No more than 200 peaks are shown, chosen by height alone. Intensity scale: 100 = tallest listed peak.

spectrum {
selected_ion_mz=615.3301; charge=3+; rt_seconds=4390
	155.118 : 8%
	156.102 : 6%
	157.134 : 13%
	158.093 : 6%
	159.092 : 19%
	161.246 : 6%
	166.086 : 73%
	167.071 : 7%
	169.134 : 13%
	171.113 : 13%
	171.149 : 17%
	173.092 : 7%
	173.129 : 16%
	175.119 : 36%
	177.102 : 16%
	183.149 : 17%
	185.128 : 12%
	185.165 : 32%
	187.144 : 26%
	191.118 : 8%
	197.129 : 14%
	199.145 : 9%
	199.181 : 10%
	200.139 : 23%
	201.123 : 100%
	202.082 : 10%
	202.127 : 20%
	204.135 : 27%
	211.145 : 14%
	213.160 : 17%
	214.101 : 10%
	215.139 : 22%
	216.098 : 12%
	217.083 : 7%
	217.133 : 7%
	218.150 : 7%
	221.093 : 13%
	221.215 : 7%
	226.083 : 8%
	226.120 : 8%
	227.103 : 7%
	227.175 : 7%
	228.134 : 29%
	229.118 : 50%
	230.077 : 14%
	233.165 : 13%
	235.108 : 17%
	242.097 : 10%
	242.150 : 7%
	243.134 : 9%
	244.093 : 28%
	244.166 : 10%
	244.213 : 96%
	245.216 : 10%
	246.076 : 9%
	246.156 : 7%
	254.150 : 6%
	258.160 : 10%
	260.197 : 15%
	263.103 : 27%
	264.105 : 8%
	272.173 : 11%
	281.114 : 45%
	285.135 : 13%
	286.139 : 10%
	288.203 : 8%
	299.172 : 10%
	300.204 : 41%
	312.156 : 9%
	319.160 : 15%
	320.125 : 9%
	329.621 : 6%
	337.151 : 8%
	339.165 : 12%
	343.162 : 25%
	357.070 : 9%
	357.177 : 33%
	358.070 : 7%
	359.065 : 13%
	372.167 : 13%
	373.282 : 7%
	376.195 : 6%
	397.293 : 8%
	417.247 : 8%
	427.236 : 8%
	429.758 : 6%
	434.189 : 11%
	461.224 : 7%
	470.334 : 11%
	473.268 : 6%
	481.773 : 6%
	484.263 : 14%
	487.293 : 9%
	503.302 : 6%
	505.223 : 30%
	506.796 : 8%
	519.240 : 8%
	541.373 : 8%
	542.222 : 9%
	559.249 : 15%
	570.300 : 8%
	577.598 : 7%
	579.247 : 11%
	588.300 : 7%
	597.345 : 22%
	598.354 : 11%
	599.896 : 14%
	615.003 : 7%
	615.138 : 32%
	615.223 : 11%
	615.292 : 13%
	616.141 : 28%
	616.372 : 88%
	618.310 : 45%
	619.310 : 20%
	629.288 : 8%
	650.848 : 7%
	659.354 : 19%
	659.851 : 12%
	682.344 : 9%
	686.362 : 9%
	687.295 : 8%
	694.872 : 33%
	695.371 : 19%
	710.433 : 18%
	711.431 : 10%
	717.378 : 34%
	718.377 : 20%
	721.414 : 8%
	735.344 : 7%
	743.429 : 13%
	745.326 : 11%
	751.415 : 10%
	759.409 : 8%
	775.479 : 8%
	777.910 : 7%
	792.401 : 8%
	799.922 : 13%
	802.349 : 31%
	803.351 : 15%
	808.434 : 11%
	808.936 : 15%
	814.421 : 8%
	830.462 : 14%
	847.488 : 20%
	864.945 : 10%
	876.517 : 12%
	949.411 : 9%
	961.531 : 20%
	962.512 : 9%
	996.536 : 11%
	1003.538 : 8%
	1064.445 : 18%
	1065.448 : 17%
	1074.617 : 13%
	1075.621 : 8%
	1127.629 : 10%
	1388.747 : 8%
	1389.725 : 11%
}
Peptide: VENLANELNHLLTHAR
ID confidence: confident, 99%
Modified residues: none; Calculated mass: 1842.9700 Da; Precursor error: -0.9 ppm; Matched intensity: 24%; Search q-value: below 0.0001; Source protein: Coated vesicle membrane protein, putative (EHI_096210, A0A8U0WPR5)
Fragment matches: 158.093 [y1-NH3], 175.119 [y1], 201.123 [a2], 202.127 [a2 13C], 229.118 [b2], 246.156 [y2], 299.172 [int. NLA], 339.165 [int. ENL-H2O], 343.162 [b3], 357.177 [int. ENL], 484.263 [y4], 597.345 [y5], 598.354 [y5 13C], 659.354 [y11^2+], 659.851 [y11^2+ 13C], 686.362 [y12-NH3^2+], 694.872 [y12^2+], 695.371 [y12^2+ 13C], 710.433 [y6], 711.431 [y6 13C], 751.415 [y13^2+], 799.922 [b14^2+], 808.434 [y14^2+], 808.936 [y14^2+ 13C], 830.462 [y7-NH3], 847.488 [y7], 961.531 [y8], 1074.617 [y9], 1075.621 [y9 13C], 1388.747 [y12]

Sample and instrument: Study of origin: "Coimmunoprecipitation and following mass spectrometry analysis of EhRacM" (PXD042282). Material from Entamoeba histolytica HM-1:IMSS was analysed. The sample: strain: HM-1:IMSS; material: trophozoites; genotype: HA-EhRacM overexpression; treatment: DSP crosslinking; medium: BIS medium; extract: anti-HA co-immunoprecipitation eluate. enzyme=trypsin. Data were collected on Orbitrap Fusion Lumos.